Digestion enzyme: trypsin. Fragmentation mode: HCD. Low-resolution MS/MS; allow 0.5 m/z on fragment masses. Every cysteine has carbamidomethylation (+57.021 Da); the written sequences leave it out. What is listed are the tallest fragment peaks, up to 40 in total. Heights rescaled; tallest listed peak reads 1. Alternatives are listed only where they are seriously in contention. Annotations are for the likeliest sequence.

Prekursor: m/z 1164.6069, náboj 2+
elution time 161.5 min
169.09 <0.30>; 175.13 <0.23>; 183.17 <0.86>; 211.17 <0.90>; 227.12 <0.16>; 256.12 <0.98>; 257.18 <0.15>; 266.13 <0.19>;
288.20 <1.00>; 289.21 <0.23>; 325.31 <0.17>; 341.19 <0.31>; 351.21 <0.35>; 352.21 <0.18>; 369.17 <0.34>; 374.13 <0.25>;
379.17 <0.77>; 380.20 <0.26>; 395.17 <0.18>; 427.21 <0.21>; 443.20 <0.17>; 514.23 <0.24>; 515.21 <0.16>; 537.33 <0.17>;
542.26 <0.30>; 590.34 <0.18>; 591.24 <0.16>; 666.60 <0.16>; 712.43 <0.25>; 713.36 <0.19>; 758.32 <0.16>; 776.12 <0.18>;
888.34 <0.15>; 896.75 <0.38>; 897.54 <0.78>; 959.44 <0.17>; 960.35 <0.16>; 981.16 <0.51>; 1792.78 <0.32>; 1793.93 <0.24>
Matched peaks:
m/z 175.13: y1
m/z 256.12: b3
m/z 288.20: y2
m/z 341.19: a4
m/z 351.21: b4-H2O
m/z 369.17: b4
m/z 537.33: b6
m/z 666.60: y12++
m/z 712.43: y6
m/z 896.75: y16++
m/z 959.44: y8
Peptide matches:
#1 SAPLPAPLYSFPGASCPVLDLR [90%]
Bonds covered: 8 of 21
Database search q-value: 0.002
Cleavage: one end was not made by the enzyme
Order taken from the database: S1-P3, P5-A6, P7-S10, F11-A14, S15-C16, P17-D20